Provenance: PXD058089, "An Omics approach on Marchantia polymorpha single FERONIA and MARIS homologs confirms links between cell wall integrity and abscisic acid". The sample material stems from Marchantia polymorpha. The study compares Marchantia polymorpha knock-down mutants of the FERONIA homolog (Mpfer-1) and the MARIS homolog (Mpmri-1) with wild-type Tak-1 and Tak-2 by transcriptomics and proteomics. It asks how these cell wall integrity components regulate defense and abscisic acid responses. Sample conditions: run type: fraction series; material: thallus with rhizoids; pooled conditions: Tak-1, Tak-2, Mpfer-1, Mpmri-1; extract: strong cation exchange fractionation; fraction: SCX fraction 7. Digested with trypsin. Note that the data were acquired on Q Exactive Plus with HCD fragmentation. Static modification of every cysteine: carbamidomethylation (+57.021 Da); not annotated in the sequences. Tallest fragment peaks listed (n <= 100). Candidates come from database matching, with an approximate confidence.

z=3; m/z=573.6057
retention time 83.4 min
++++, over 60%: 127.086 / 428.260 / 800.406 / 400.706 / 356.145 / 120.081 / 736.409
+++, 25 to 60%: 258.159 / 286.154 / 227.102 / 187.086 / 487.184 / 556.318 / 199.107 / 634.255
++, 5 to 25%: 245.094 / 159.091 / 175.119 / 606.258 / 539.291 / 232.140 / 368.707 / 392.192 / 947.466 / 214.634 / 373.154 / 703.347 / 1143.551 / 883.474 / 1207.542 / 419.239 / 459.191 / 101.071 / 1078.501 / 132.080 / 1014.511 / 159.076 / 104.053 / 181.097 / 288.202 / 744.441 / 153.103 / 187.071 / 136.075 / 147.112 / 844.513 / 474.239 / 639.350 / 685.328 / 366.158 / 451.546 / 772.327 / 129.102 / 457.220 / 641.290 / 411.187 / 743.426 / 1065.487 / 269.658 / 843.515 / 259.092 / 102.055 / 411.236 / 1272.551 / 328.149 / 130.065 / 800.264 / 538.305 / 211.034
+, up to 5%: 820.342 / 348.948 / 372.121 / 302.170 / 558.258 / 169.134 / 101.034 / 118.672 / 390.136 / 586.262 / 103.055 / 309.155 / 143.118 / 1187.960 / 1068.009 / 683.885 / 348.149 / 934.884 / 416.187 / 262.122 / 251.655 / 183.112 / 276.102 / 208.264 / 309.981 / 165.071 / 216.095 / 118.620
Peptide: VWPEEMFPM[Oxidation]QPVGR
Confidence: 99%
Modifications: oxidation on M9; Formula: C78H115N19O21S2; Error: -0.2 ppm; Intensity explained: 67%; Bonds covered: 9 of 13; Observed mass: 1717.795 Da
Fragment assignments: imm. Q at 101.071 | imm. E at 102.055 | imm. M at 104.053 | imm. F at 120.081 | imm. W at 159.091 | y(1) at 175.119 | internal PE-CO at 199.107 | y(4)^2 at 214.634 | internal PE at 227.102 | y(2) at 232.140 | internal PM[Oxidation] at 245.094 | a(2) at 258.159 | internal EE at 259.092 | internal M[Oxidation]Q at 276.102 | b(2) at 286.154 | internal PEE at 356.145 | y(7)-CH4SO^2 at 368.707 | internal PM[Oxidation]Q at 373.154 | y(7)-NH3^2 at 392.192 | y(7)^2 at 400.706 | y(4)-NH3 at 411.236 | y(4) at 428.260 | y(8)^2 at 474.239 | internal PEEM at 487.184 | y(5)-NH3 at 539.291 | y(5) at 556.318 | internal PEEMF at 634.255 | y(6)-CH4SO at 639.350 | b(5) at 641.290 | y(6) at 703.347 | y(7)-CH4SO at 736.409 | b(6) at 772.327 | y(7) at 800.406 | y(8)-CH4SO at 883.474 | y(8) at 947.466 | y(9)-CH4SO at 1014.511 | y(10)-CH4SO at 1143.551